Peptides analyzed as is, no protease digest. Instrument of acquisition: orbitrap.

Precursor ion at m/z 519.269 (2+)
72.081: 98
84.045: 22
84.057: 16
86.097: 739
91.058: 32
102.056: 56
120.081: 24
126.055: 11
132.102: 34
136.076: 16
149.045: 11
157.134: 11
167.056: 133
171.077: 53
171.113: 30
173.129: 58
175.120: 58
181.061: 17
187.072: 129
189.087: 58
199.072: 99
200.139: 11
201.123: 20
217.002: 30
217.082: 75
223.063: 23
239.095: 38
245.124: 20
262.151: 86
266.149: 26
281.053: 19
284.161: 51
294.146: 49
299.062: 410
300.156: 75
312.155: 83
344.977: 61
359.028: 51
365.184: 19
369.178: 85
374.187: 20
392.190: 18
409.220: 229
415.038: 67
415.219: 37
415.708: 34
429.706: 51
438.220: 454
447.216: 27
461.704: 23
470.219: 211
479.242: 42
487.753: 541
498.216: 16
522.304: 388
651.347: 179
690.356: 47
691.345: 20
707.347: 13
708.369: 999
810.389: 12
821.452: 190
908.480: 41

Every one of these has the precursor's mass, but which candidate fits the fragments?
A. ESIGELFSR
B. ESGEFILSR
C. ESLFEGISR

The answer is ESIGELFSR, option A. Matches (b and y ions) = 9 for A, 5 for B and 6 for C.

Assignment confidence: 99%
Marked peaks: {"immonium E-H2O": 84.045, "immonium L/I": 86.097, "a1+": 102.056, "immonium F": 120.081, "internal-IG": 171.113, "internal-SI-CO": 173.129, "y1+": 175.120, "internal-GE": 187.072, "a2+": 189.087, "b2-H2O+": 199.072, "internal-SI": 201.123, "b2+": 217.082, "y2-NH3+": 245.124, "y2+": 262.151, "internal-IGE": 300.156, "b3-H2O+": 312.155, "b4-H2O+": 369.178, "y3-NH3+": 392.190, "y3+": 409.220, "b5-H2O+": 498.216, "y4+": 522.304, "y5+": 651.347, "y6-H2O+": 690.356, "y6-NH3+": 691.345, "y6+": 708.369, "y7+": 821.452, "y8+": 908.480}